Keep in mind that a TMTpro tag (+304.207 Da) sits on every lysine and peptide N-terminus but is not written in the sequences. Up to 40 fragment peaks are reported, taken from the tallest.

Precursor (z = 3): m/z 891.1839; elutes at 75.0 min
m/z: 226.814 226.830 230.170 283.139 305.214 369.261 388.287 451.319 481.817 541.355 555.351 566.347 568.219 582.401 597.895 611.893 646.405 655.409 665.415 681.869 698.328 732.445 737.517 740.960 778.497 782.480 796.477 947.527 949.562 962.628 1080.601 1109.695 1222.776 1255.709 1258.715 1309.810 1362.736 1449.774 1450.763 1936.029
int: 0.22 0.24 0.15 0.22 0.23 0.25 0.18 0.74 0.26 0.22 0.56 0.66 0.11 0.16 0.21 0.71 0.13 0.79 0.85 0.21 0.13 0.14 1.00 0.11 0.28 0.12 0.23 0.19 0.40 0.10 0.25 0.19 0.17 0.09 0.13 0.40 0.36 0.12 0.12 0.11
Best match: KPQFLSPGQMGNIVDK
Assignment confidence: very strong, 99%
Could also be: none close
Modified residues: only the fixed ones; Theoretical neutral mass: 2670.5349 Da; Explained intensity: 80%; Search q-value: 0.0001; Stretches of unproven order: P2-Q3, P7-G8, G11-N12
Ion assignments: 283.139 int(PGQ), 305.214 tag ion, 369.261 b1 2+, 451.319 y1, 481.817 b3 2+, 555.351 b4 2+, 566.347 y2, 611.893 b5 2+, 646.405 b6-H2O 2+, 655.409 b6 2+, 665.415 y3, 681.869 y10 2+, 732.445 b8 2+, 737.517 b1, 778.497 y4, 796.477 b9 2+, 947.527 b12 2+, 949.562 y6, 962.628 b3, 1080.601 y7, 1109.695 b4, 1222.776 b5, 1309.810 b6, 1362.736 y10, 1449.774 y11

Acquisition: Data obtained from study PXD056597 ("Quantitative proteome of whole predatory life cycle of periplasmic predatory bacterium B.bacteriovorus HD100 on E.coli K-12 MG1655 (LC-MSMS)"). Biological source: Bdellovibrio bacteriovorus HD100. Conditions of this sample: strain: HD100 and K-12 MG1655; material: cell pellet; genotype: wild type; medium: Ca/HEPES buffer. enzyme=trypsin. Instrument used: Orbitrap Fusion Lumos.